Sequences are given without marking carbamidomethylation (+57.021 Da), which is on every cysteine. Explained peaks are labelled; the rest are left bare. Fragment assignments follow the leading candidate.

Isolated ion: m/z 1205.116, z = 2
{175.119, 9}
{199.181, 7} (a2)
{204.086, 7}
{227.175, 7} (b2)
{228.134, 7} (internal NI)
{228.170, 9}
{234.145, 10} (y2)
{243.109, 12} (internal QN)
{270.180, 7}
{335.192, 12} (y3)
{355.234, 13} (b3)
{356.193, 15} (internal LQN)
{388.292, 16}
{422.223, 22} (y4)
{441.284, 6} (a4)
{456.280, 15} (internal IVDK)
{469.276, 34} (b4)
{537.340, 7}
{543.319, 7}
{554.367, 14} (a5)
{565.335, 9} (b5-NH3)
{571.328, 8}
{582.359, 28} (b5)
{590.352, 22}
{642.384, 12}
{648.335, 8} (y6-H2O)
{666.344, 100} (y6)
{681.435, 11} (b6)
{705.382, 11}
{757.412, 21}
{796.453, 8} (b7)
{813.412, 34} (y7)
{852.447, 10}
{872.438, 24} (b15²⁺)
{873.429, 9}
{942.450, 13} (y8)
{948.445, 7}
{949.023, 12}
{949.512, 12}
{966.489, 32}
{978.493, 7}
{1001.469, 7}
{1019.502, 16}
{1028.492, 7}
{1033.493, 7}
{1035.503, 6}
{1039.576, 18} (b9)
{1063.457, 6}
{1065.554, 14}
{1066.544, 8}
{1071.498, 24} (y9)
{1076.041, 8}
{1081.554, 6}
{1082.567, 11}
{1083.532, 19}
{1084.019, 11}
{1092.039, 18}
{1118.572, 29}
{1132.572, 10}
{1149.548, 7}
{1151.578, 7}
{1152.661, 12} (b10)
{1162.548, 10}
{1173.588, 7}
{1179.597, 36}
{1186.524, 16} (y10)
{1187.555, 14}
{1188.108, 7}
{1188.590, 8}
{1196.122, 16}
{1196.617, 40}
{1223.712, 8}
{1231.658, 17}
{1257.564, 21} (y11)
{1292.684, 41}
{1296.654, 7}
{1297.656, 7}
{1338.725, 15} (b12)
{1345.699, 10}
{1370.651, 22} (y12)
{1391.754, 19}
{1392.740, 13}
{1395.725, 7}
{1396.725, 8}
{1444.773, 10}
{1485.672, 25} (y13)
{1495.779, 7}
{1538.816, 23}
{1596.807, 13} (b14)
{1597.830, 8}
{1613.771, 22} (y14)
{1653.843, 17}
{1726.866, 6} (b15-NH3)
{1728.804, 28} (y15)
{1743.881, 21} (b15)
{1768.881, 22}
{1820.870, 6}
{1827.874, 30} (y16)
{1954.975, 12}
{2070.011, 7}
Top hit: ILQNIVDKDLADEEFPFSTSK [very high]
PTMs: none
Calculated monoisotopic mass: 2408.2111 Da
Intensity explained: 46%
Measured neutral mass: 2408.217 Da
Order taken from the database: P16-F17, S20-K21

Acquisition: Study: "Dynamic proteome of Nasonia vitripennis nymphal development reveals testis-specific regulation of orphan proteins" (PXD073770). The sample material stems from Nasonia vitripennis. The digest was prepared with trypsin. The peptides were measured on Q Exactive HF.